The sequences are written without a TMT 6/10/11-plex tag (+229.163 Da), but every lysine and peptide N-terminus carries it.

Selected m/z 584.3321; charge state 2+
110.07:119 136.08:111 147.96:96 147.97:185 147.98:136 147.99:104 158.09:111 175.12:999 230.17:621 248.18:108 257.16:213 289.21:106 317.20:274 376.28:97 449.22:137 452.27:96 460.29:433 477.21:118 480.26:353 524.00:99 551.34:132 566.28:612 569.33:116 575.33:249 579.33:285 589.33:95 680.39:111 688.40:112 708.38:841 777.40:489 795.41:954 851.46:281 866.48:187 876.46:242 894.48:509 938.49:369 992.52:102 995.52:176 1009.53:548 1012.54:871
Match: SYVESVVR - near certain
Modified residues: only the fixed ones | Formula: C49[13C]4H87N12[15N]O16 | Monoisotopic mass: 1166.6498 Da | Precursor mass error: -0.2 ppm | Share of listed intensity explained: 66% | Bonds covered: 7 of 7 | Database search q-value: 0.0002 | Observed mass: 1166.650 Da
Annotated peaks: 175.12 -> y1, 795.41 -> b5, 708.38 -> b4, 230.17 -> tag ion, 894.48 -> b6, 777.40 -> b5-H2O, 460.29 -> y4, 480.26 -> b2, 579.33 -> b3, 851.46 -> y7, 317.20 -> b1, 575.33 -> p-H2O²⁺, 876.46 -> b6-H2O, 257.16 -> y2-NH3, 866.48 -> a6, 551.34 -> a3, 688.40 -> y6, 158.09 -> y1-NH3, 680.39 -> a4, 136.08 -> Imm-Y, 289.21 -> a1, 452.27 -> a2, 589.33 -> y5

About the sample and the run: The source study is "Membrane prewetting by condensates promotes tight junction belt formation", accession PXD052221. Origin (species): Canis lupus familiaris. The sample: strain: MDCK-II. The proteins were cleaved with trypsin. MS used: Orbitrap Fusion Lumos.